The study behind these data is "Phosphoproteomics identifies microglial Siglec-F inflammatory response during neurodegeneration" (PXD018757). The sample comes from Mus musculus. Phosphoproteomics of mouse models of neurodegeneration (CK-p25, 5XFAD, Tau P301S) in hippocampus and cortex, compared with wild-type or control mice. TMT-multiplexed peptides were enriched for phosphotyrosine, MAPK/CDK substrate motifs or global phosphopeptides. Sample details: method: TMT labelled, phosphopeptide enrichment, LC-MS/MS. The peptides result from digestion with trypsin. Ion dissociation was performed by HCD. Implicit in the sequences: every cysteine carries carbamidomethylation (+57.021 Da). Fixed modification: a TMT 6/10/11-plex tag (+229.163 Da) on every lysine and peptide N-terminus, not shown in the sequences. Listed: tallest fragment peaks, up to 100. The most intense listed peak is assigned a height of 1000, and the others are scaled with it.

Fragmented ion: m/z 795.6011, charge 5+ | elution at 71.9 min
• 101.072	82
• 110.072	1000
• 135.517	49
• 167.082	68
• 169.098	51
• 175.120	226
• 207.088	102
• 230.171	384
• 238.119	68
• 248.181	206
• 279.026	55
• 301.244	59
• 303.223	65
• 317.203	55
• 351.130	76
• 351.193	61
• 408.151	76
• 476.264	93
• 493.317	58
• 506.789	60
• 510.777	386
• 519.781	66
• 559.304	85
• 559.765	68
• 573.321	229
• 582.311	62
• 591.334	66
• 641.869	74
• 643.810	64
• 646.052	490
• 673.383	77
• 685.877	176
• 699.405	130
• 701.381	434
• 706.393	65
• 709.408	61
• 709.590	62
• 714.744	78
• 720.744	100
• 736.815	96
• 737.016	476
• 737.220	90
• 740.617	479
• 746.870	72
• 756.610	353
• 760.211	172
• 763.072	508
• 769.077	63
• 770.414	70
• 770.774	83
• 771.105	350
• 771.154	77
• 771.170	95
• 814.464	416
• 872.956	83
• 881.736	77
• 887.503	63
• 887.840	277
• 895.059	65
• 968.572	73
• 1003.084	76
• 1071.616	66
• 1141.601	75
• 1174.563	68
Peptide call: SQQQLHS(ph)PALS(ph)PAHS(ph)PAKQPLGKPEQER
Conf.: 90%
Mods: phosphorylation on S7, phosphorylation on S11 and phosphorylation on S15 | Chemical formula: C155[13C]12H275N45[15N]3O57P3 | Calculated mass: 3972.9622 Da | Cleavages seen: 10 of 27 | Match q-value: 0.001 | Protein match: Protein bassoon (Bsn, O88737) | Position in protein: 235-262 | Organism: Mus musculus
Peak identities:
101.072	immonium Q
110.072	immonium H
175.120	y1
230.171	tag ion
317.203	b1
476.264	b6^2
510.777	b7-H3PO4^2
559.304	b8-H3PO4^2
559.765	b7^2
573.321	b3
641.869	y9^2
643.810	b9^2
646.052	y13^3
673.383	a4
701.381	b4
814.464	b5
968.572	y13^2
1003.084	y14-H3PO4^2
1071.616	y15-H3PO4^2